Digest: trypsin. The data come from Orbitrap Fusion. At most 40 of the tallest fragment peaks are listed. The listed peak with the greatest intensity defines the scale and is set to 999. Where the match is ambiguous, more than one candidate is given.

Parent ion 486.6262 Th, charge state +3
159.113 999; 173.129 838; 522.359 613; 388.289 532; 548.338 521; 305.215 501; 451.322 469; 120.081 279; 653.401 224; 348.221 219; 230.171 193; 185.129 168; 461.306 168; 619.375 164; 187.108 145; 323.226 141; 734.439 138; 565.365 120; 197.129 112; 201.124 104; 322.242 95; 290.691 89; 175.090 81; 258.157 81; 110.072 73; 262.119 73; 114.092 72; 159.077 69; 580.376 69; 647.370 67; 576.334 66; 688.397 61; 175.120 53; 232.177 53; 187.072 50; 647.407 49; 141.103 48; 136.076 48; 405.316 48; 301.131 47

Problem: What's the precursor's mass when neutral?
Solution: The expression (m/z − 1.00728) × 3 evaluates to 1456.857 Da.

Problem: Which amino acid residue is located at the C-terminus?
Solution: The residue is lysine (K).

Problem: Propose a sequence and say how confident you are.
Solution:
#1 SVK[TMTpro]DAMAK[TMTpro] (almost certain)

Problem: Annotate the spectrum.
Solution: y1+ +K[TMTpro] (451.322), y2+ +A (522.359), y3+ +M (653.401), b2+ +SV (187.108), b4+ +K[TMTpro]D (734.439), a2+ (159.113), int K[TMTpro]DA (619.375), int VK[TMTpro]D (647.407), tag ion (305.215)

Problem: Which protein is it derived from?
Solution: Reticulon-4 (Rtn4, Q99P72), residues 1142 to 1149.